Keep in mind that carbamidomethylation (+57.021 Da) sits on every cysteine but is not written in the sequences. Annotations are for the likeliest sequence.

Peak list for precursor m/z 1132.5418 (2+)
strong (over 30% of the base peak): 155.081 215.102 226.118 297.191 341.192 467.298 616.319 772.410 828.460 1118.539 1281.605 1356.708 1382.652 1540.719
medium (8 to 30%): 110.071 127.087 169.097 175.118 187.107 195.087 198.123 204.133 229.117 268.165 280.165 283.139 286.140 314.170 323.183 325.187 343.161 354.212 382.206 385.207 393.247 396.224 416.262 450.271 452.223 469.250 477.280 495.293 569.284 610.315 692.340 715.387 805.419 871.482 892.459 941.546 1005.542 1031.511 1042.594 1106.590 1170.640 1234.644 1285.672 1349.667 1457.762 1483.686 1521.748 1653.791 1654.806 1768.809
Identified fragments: 175.118 (y1 +R); 416.262 (y3 +QL); 692.340 (y5 +M(+15.99)E); 805.419 (y6 +L); 892.459 (y7 +S); 1005.542 (y8 +L); 1106.590 (y9 +T); 1234.644 (y10 +Q); 1349.667 (y11 +D); 1521.748 (y13 +TA); 215.102 (b2 +DV); 314.170 (b3 +V); 828.460 (y7-CH4SO); 941.546 (y8-CH4SO); 1170.640 (y10-CH4SO); 1285.672 (y11-CH4SO); 1356.708 (y12-CH4SO); 1457.762 (y13-CH4SO); 187.107 (a2)
Potential peptides:
1. DVVENGETADQTLSLM(+15.99)EQLR: probable
Mods: oxidation on M16
Molecular formula: C92H154N26O38S
Theoretical neutral mass: 2263.0638 Da
Mass error: +2.3 ppm
Share of listed intensity explained: 25%
Backbone bonds with an ion: 12 of 19
Observed mass: 2263.069 Da
Order taken from the database: D1-V2, E4-E7, T8-A9, M16-E17, Q18-L19

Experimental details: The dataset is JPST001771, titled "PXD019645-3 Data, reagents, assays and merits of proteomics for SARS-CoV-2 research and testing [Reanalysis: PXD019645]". The study provides deep proteomes of cell line models used in SARS-CoV-2 research (Calu-3, Caco-2, ACE2-transfected A549, Vero E6) and follows proteome changes upon SARS-CoV-2 infection of Vero E6 cells. It also builds spectral libraries for DIA and PRM assays of viral proteins. The sample: material: cells. Peptides were produced with trypsin as the protease. The instrument was Orbitrap Fusion Lumos.